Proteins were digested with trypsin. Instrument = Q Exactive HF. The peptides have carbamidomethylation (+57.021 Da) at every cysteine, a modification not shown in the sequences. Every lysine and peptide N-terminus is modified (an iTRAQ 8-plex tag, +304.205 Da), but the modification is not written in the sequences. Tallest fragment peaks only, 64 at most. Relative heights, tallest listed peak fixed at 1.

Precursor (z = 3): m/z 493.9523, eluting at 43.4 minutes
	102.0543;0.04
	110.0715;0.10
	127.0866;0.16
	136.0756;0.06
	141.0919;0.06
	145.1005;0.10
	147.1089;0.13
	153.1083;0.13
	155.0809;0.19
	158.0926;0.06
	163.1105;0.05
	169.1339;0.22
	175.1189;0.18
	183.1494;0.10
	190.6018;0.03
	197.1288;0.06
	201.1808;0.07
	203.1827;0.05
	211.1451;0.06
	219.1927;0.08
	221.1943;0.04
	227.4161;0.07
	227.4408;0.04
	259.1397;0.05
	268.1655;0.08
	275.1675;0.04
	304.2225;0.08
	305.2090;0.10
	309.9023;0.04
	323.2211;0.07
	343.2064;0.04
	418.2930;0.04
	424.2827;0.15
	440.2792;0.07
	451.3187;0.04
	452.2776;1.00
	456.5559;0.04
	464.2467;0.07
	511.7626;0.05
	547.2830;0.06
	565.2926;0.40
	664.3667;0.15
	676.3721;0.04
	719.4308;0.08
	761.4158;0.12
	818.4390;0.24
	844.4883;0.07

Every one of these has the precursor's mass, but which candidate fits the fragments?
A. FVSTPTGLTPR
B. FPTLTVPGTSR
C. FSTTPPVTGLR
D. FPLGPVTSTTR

FPLGPVTSTTR, option D.

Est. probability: 0.99
Annotation: internal-GP-CO 127.0866, internal-GP 155.0809, y1-NH3 158.0926, internal-PV-CO 169.1339, y1 175.1189, internal-PL-CO 183.1494, internal-PV 197.1288, internal-PL 211.1451, y2-NH3 259.1397, internal-PLG 268.1655, a1 424.2827, b1 452.2776, y4 464.2467, y5-H2O 547.2830, y5 565.2926, y6 664.3667, b4 719.4308, y7 761.4158, y8 818.4390